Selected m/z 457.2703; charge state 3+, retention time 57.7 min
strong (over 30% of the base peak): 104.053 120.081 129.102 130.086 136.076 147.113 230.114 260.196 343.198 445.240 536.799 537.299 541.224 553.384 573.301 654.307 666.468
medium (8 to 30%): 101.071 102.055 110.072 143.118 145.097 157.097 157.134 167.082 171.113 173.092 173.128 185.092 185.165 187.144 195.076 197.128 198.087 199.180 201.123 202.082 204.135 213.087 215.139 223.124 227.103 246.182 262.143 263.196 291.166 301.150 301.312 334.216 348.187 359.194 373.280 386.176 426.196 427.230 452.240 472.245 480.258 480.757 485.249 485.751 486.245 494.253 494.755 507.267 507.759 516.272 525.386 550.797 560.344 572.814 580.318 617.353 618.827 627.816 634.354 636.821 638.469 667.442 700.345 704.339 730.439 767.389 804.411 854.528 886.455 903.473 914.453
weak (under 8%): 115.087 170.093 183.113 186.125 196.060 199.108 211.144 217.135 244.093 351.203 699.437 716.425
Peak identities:
y1	147.11
y2	204.14
y3	291.17
y4	348.19
y5	445.24
y5²⁺	223.12
y6	516.27
y7	573.30
y8	704.34
b5	553.38
b6	666.47
b8	854.53
y1-H2O	129.10
y1-NH3	130.09
y2-H2O	186.13
y5-H2O	427.23
y11-NH3²⁺	485.75
a2	199.18
a5	525.39
a6	638.47
internal GSG	202.08
imm. M	104.05
ID: LLRAVIMGAPGSGK (high, 99%)
Mods: none
Molecular formula: C60H108N18O16S
Theoretical neutral mass: 1368.7911 Da
Mass error: -1.5 ppm
Intensity explained: 35%
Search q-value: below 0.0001
Species: Mus musculus
Observed mass: 1368.789 Da
Residues whose order the peaks leave open: L1-V5

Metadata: Sample from Mus musculus. Recorded for this sample: strain: C57BL/10J; extract: SDS lysate, MED FASP LysC and trypsin digest. The sample was digested using trypsin. The instrument was Q Exactive HF, and the fragmentation method was HCD.